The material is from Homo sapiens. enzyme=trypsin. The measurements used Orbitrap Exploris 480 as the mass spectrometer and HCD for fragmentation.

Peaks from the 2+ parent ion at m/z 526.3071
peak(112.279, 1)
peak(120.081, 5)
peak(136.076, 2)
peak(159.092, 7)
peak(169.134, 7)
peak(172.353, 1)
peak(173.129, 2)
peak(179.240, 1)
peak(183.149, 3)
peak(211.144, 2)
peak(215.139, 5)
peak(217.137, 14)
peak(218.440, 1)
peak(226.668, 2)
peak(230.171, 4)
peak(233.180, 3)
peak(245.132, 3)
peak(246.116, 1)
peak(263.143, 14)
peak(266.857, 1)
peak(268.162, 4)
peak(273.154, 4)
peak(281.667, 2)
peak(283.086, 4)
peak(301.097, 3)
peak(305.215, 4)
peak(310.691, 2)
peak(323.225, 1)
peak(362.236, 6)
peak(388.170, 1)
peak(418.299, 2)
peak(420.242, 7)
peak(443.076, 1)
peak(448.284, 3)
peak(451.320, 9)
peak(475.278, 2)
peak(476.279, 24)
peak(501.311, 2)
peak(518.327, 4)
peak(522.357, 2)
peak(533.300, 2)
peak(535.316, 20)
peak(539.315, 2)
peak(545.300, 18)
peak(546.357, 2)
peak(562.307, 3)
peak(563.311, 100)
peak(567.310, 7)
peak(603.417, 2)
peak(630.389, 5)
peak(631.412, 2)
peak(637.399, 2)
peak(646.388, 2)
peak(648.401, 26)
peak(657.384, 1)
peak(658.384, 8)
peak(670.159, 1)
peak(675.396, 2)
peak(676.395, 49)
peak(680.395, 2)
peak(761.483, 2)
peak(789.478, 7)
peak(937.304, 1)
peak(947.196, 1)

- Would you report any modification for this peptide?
  Affirmative: a TMTpro tag on the N-terminus.

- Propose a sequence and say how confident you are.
  1. (+304.21)-GNSIIML (strong, 90%)

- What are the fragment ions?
  - 245.132: y2-H2O
- 263.143: y2
- 305.215: tag ion
- 362.236: b1
- 448.284: a2
- 476.279: b2
- 535.316: a3
- 545.300: b3-H2O
- 563.311: b3
- 648.401: a4
- 658.384: b4-H2O
- 676.395: b4
- 761.483: a5
- 789.478: b5

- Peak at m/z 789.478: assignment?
  The peak at m/z 789.478 comes from b5, that is, the first 5 residues (GNSII), charge 1+.

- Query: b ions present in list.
  b1, b2, b3, b4 and b5.